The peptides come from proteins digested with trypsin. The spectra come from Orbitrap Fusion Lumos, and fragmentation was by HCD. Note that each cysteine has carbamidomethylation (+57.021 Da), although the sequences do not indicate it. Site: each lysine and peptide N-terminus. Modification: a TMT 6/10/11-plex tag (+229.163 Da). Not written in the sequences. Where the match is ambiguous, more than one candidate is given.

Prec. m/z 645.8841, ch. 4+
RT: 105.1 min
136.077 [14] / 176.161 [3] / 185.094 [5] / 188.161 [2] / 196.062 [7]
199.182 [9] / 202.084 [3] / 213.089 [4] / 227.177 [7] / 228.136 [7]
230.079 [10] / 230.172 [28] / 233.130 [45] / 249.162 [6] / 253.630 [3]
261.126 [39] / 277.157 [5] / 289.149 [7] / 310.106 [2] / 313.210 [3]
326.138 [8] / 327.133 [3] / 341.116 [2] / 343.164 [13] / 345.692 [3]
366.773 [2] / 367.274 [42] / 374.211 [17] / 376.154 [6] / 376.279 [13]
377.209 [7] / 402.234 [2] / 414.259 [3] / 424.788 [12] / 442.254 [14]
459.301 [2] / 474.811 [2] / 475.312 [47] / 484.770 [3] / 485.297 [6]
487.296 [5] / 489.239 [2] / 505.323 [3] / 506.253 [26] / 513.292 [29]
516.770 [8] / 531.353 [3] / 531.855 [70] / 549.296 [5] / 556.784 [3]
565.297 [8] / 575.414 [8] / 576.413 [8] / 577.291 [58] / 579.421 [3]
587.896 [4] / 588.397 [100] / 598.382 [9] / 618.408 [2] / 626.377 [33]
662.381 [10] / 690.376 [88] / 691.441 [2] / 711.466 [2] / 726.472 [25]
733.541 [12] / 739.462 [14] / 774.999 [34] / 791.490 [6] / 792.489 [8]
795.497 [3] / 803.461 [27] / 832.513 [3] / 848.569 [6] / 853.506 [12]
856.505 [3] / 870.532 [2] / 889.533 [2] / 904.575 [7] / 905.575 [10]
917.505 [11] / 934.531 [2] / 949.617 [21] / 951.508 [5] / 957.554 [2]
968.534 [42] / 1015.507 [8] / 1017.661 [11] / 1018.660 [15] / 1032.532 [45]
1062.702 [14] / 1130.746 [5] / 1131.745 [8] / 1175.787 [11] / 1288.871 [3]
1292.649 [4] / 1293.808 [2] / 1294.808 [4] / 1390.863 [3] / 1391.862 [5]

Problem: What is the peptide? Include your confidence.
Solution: M[+15.9949]EAILNDPYILITDKK
Confidence: 0.99
Competing matches: none in contention

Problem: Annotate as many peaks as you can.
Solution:
136.077,imm. Y
185.094,DP-CO internal
199.182,IL-CO internal
202.084,ND-CO internal
213.089,DP internal
227.177,IL internal
228.136,LN internal
230.079,ND internal
230.172,tag ion
233.130,PY-CO internal
249.162,YI-CO internal
261.126,PY internal
277.157,YI internal
327.133,NDP internal
343.164,LND internal
367.274,y2++
374.211,PYI internal
376.154,DPY internal
376.279,y1
377.209,b1
424.788,y3++
442.254,b2-CH4SO
475.312,y4++
487.296,PYIL internal
489.239,DPYI internal
506.253,b2
513.292,b3-CH4SO
531.855,y5++
549.296,a3
577.291,b3
588.397,y6++
626.377,b4-CH4SO
662.381,a4
690.376,b4
726.472,y8++
733.541,y2
739.462,b5-CH4SO
774.999,y9++
803.461,b5
832.513,y10++
848.569,y3
853.506,b6-CH4SO
889.533,y11++
917.505,b6
949.617,y4
968.534,b7-CH4SO
1015.507,b7-NH3
1032.532,b7
1062.702,y5
1175.787,y6
1288.871,y7
1292.649,b9

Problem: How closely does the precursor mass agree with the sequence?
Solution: Theory gives m/z 645.8786; the error is then +8.5 ppm.

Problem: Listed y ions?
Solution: y1, y2, y3, y4, y5, y6, y7, y8, y9, y10 and y11.

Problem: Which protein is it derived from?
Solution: Chaperonin GroEL (groEL, B8FNT7), residues 209 to 224.